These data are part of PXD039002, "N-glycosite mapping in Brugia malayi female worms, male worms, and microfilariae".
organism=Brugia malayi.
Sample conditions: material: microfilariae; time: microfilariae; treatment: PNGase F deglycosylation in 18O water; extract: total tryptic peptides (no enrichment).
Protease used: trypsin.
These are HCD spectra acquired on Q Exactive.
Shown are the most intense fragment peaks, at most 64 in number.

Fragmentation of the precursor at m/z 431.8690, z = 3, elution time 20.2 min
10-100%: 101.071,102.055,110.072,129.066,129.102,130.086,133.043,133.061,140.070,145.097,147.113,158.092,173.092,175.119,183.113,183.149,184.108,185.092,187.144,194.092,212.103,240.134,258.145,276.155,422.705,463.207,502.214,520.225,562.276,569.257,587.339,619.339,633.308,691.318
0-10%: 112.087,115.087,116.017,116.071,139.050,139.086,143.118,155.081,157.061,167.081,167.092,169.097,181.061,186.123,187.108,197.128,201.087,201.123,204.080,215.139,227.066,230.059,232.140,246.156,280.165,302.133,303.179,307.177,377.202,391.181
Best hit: C(cam)NSC(cam)GKPITEK
Chance of being right: 90%
Modified residues: carbamidomethylation on C1 and carbamidomethylation on C4
Chemical formula: C51H88N16O19S2
Mass error: -0.1 ppm
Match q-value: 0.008
Protein: BMA-ZYX-1 (Bma-zyx-1, A0A7I4KHH8)
Residues: 75-85
Taxon: Brugia malayi
Neutral mass: 1292.585 Da
Peak assignments:
immonium E: 102.055
y1-18: 129.102
y1-17: 130.086
a1: 133.043
y1: 147.113
y2-18: 258.145
y2: 276.155
y3: 377.202
y5: 587.339